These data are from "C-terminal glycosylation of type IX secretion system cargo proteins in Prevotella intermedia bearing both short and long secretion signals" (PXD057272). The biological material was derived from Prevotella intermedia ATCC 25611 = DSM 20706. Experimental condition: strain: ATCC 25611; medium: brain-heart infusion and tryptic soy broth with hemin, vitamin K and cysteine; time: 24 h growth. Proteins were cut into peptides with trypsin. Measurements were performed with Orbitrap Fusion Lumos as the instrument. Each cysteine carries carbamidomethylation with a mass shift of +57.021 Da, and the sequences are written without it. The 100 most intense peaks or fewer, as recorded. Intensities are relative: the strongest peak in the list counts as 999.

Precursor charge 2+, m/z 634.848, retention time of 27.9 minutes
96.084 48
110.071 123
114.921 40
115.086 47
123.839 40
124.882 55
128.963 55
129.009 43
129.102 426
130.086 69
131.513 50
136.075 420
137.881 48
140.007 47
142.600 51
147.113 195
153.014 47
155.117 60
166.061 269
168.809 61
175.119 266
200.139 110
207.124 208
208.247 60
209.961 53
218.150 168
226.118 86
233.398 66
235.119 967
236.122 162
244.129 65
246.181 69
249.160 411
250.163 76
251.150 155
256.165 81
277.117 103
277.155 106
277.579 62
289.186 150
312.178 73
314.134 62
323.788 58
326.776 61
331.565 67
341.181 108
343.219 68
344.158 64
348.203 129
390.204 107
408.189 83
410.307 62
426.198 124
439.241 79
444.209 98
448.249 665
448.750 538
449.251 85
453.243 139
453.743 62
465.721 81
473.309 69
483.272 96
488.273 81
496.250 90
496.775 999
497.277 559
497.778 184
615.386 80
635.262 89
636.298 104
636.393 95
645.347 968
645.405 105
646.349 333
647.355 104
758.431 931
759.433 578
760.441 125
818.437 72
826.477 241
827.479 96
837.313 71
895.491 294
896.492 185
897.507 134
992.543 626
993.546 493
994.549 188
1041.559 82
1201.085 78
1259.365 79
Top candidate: IYPHLGYIHR (99%)
PTMs: none; Backbone bonds with an ion: 6 of 9; Neutral mass: 1267.681 Da
Annotated peaks: 110.07 [Imm-H]; 136.08 [Imm-Y]; 175.12 [y1]; 207.12 [int PH-CO]; 235.12 [int PH]; 236.12 [int PH isotope]; 249.16 [a2]; 250.16 [a2 isotope]; 251.15 [int HL]; 277.16 [b2]; 312.18 [y2]; 348.20 [int PHL]; 448.25 [y7++]; 448.75 [y7++ isotope]; 449.25 [y7++ 2nd isotope]; 496.78 [y8++]; 497.28 [y8++ isotope]; 497.78 [y8++ 2nd isotope]; 645.35 [y5]; 646.35 [y5 isotope]; 647.36 [y5 2nd isotope]; 758.43 [y6]; 759.43 [y6 isotope]; 760.44 [y6 2nd isotope]; 895.49 [y7]; 896.49 [y7 isotope]; 992.54 [y8]; 993.55 [y8 isotope]; 994.55 [y8 2nd isotope]